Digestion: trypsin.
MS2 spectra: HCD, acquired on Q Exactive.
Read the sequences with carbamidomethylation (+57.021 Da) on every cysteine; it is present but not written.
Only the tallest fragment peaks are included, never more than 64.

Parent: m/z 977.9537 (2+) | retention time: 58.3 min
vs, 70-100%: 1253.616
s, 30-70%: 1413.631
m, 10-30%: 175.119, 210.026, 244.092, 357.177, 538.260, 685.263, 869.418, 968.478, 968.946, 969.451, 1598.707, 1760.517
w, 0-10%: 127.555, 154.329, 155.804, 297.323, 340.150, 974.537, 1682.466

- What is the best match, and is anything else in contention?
  QDLGQCPSTVMSLFTDR
Confidence in the match: firm

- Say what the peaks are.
  175.119 -> y1, 244.092 -> b2, 340.150 -> b3-NH3, 357.177 -> b3, 538.260 -> y4, 685.263 -> b6-NH3, 869.418 -> y7, 968.478 -> y8, 968.946 -> prec-H2O²⁺, 969.451 -> prec-NH3²⁺, 1253.616 -> y11, 1413.631 -> y12, 1598.707 -> y14

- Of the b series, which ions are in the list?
  b2 and b3.

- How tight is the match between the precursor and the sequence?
  The calculated m/z comes out at 977.9535, for an error of +0.2 ppm.